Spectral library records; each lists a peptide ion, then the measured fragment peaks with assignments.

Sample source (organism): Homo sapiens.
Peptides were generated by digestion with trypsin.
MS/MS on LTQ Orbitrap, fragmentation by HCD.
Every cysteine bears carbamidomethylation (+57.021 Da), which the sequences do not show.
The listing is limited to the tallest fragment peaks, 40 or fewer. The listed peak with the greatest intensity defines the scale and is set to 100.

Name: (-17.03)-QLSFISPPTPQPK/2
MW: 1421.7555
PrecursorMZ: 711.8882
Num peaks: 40
116.071 13
120.081 100 immonium F
129.103 12 y1-18
136.076 7
147.113 6 y1
183.149 6
187.108 6
189.102 5
195.113 6 int PP
201.124 12 int LS
207.113 9 b2-18
226.120 9 int PQ
227.102 5
244.166 23 y2
296.161 5 int PPT
312.156 13 b3
348.192 5 int LSF
382.720 15 y7^2+
413.219 17
431.232 22 a4
438.235 7
441.215 27 b4-18
459.225 27 b4
469.278 25 y4
479.205 7
511.204 7
521.273 12 int PPTPQ
535.290 7
544.314 6
608.301 5
632.343 5
659.344 8 b6
667.383 12 y6
746.412 5
764.432 100 y7
769.859 7
801.854 7
833.451 9 y8-18
851.464 79 y8
964.553 12 y9
ID confidence: 99%

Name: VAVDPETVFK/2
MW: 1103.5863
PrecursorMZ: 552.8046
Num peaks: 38
114.367 5
120.081 12 immonium F
129.102 11 y1-18
130.087 6 y1-17
135.225 5
143.118 71 a2
147.114 12 y1
158.851 6
171.113 72 b2
175.117 8
183.111 6
187.108 10 int VD-28
210.244 57
215.103 10 int VD
228.135 20
266.149 7
278.175 6
286.138 8 int AVD
294.182 10 y2
310.143 9
328.154 7
360.698 16 y6^2+
389.239 6
393.250 7 y3
409.206 6 y7-18^2+
425.167 9
427.219 7 int PETV
494.301 9 y4
524.231 10
647.326 16
720.393 100 y6
746.393 8
835.424 34 y7
877.435 25
934.480 23 y8
991.469 17
1005.531 10 y9
1022.513 8
ID confidence: 99%

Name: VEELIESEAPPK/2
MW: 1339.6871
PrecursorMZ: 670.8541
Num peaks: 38
113.820 12
118.349 14
120.081 37
129.102 36 y1-18
135.371 13
136.076 29
147.114 14 y1
158.092 15
175.117 17
201.123 50 a2
219.150 17
229.118 71 b2
243.131 13
244.166 16 y2
255.146 20
259.094 13 int EE
303.480 23
322.185 14
341.219 100 y3
358.159 42 b3
372.175 15 int EEL
385.255 50
391.162 16
393.399 15
412.257 21 y4
560.283 79
571.357 31
597.326 14
628.334 23 y6
653.343 17
659.348 44
677.494 15
757.367 45 y7
792.350 47
870.456 55 y8
898.407 14
983.545 22 y9
1112.573 22 y10
ID confidence: 99%